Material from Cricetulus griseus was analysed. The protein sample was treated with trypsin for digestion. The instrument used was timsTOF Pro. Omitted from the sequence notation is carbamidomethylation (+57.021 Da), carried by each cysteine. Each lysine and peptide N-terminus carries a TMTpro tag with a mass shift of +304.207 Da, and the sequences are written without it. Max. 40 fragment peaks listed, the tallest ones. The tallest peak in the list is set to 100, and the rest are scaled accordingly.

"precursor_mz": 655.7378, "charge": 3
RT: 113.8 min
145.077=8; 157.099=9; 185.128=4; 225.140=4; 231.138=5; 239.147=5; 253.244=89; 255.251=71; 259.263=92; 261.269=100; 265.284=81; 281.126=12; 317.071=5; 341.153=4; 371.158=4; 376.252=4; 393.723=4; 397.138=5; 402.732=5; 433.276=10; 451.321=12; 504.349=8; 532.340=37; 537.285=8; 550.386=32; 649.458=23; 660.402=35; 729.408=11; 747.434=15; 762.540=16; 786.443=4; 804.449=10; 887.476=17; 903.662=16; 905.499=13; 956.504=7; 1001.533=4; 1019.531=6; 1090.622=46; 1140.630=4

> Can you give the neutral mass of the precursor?
Computed: 1964.192 Da. Method: (m/z − 1.00728) × 3.

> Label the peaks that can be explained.
376.252 = b1, 433.276 = b2, 451.321 = y1, 504.349 = a3, 532.340 = b3, 550.386 = y2, 649.458 = y3, 660.402 = b4, 747.434 = b5, 762.540 = y4, 786.443 = b6-H2O, 804.449 = b6, 887.476 = b7-H2O, 905.499 = b7, 1001.533 = b8-H2O, 1019.531 = b8

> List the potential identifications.
AGVQSGTNALLVVK, probability 99%

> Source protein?
RNA polymerase II-associated factor 1 homolog (I79_010774, G3HJD2), residues 343 to 356; number of other genes with the same peptide: 2.

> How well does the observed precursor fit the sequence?
The mass error is 0.0 ppm, as the calculated m/z is 655.7378.